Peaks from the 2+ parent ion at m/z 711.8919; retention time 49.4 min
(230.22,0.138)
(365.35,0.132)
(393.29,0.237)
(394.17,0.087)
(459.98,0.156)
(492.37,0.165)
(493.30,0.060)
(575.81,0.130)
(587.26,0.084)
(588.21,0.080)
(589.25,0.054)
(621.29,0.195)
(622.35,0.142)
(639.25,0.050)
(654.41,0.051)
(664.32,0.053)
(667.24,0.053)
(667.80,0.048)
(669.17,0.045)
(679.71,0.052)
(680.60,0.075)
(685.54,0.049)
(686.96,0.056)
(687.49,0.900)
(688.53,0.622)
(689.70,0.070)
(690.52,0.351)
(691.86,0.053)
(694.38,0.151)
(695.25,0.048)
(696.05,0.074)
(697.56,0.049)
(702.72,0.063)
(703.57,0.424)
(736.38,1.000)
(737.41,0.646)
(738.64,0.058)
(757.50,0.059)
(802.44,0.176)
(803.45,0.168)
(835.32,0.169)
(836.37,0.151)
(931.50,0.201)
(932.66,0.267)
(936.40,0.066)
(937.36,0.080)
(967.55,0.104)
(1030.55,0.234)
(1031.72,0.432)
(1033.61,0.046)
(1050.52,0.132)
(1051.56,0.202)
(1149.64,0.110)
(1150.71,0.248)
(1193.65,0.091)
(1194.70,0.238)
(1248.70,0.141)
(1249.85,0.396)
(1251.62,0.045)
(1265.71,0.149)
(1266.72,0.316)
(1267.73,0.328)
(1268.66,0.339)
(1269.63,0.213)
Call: (+229.16)-YVEDVTNVVR [near certain]
Mods: a TMT 6/10/11-plex tag on the N-terminus
Bond coverage: 9 of 9
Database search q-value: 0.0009
Species: Mus musculus
Precursor neutral mass: 1421.769 Da
Ion assignments: y6 (687.49), y7 (802.44), y8 (931.50), y9 (1030.55), b1 (393.29), b2 (492.37), b3 (621.29), b4 (736.38), b5 (835.32), b6 (936.40), b7 (1050.52), b8 (1149.64), b9 (1248.70), b7-NH3 (1033.61), a1 (365.35), b1 isotope (394.17), b2 isotope (493.30)

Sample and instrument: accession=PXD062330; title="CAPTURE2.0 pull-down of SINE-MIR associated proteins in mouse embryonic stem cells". Sample organism: Mus musculus. Experimental condition: strain: embryonic stem cells; material: cells; extract: CAPTURE2.0 biotin pull-down (biotinylated dCas9 with MIR-targeting sgRNAs). Protease: trypsin. Recorded with CID fragmentation (instrument: Orbitrap Eclipse). MS2 resolution: low (0.5 m/z tolerance).